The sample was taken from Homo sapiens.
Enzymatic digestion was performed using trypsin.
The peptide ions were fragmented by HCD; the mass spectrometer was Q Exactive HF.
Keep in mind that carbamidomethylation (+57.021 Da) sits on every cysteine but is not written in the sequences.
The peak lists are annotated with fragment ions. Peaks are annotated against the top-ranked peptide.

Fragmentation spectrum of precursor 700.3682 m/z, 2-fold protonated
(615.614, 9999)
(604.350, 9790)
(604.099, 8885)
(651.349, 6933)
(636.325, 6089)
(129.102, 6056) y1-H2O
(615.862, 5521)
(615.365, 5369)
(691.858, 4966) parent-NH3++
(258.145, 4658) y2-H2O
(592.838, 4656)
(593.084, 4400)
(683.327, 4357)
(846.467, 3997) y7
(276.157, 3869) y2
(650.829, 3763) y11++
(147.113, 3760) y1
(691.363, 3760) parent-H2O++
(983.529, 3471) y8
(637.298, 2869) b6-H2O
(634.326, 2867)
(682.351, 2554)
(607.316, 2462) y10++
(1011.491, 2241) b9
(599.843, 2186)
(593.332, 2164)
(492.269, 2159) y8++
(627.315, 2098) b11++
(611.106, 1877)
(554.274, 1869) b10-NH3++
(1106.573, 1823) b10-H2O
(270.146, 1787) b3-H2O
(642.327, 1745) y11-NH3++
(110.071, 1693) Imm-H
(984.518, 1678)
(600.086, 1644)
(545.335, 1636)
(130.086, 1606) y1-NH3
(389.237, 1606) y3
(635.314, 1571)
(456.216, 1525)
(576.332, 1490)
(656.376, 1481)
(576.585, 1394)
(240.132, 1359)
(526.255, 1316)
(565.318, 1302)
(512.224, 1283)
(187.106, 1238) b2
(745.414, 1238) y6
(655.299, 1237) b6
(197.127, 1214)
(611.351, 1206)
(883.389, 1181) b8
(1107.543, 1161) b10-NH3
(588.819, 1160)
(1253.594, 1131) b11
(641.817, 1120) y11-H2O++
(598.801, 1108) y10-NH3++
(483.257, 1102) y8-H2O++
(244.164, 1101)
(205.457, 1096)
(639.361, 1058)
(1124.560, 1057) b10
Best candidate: VSTEHTNNKIEK
ID confidence: 0.99
PTMs: none; Elemental formula: C58H98N18O22; Mass error: +8.2 ppm; Explained intensity: 42%; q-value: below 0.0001; Source protein: Tumor necrosis factor receptor superfamily member 8 (TNFRSF8, P28908); Position in protein: 505-516; Observed mass: 1398.722 Da